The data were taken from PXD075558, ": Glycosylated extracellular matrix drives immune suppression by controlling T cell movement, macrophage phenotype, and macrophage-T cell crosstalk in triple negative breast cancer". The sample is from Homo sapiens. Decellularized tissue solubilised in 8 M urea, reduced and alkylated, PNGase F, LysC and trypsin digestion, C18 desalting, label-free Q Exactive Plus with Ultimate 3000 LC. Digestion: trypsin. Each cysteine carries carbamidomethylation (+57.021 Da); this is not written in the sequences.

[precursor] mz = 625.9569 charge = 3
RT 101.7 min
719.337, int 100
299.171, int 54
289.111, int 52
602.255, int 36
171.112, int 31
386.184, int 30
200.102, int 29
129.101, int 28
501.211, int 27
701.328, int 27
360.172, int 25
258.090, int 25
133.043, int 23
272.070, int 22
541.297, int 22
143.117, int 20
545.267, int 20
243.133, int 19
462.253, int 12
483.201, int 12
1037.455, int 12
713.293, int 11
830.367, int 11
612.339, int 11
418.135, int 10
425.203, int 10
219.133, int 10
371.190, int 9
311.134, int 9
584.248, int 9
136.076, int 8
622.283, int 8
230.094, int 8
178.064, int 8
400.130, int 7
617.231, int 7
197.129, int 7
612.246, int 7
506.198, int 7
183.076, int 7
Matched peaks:
719.337	y6
299.171	b3
602.255	PCKDT internal
171.112	b2
386.184	PCK internal
200.102	AQ internal
501.211	PCKD internal
701.328	y6-H2O
360.172	y6++
258.090	PC internal
133.043	imm C(cam)
541.297	b5
143.117	a2
243.133	LE internal
462.253	y4
830.367	y7-H2O
612.339	b6
418.135	CQE internal
219.133	y2
371.190	QLE internal
622.283	y5
230.094	PC-CO internal
400.130	CQE-H2O internal
Leading candidate: VAQLEAQCQEPCKDTV
Est. probability: 99%
Next best: nothing close
Calculated monoisotopic mass: 1874.8502 Da
Intensity explained: 70%
Bond coverage: 8 of 15
Cleavage: one end was not made by the enzyme
Order not shown by the fragments: V1-A2, L4-E5, Q7-E10, K13-D14, T15-V16